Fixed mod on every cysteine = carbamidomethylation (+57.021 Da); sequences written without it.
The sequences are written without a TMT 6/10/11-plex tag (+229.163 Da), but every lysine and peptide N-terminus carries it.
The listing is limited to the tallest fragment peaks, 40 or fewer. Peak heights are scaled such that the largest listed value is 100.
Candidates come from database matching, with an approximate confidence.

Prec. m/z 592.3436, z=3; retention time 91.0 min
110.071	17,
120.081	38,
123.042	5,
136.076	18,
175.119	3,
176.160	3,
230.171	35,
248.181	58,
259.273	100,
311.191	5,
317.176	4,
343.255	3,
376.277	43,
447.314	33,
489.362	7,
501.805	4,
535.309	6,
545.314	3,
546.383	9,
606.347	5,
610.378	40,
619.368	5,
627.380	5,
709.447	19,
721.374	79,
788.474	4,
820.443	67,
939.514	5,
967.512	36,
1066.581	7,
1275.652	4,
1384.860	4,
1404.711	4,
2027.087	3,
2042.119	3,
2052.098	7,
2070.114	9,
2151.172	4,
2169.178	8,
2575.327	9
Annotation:
* 376.277 = y1
* 447.314 = y2
* 610.378 = y3
* 709.447 = y4
* 535.309 = b3
* 606.347 = b4
* 721.374 = b5
* 820.443 = b6
* 967.512 = b7
* 1066.581 = b8
* 939.514 = a7
* 120.081 = Imm-F
* 136.076 = Imm-Y
* 230.171 = whole tag
Assignment: SAFADVFVVYAK, probability 0.99
PTMs: only the fixed ones
Elemental formula: C80[13C]8H133N15[15N]2O21
Precursor mass error: +1.1 ppm
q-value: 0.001
Protein match: Probable acyl-CoA dehydrogenase (fadE, O32176)
Protein positions: 187-198
Species: Bacillus subtilis
Neutral mass: 1774.009 Da
Specificity: one end was not made by the enzyme

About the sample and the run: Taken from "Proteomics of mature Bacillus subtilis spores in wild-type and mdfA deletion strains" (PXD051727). The sample originates from Bacillus subtilis PY79. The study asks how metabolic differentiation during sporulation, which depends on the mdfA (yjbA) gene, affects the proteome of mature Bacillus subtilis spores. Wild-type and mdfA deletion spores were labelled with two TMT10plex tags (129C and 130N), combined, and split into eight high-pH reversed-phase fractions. Proteins were proteolysed with trypsin. Measurements were performed with Orbitrap Fusion as the instrument.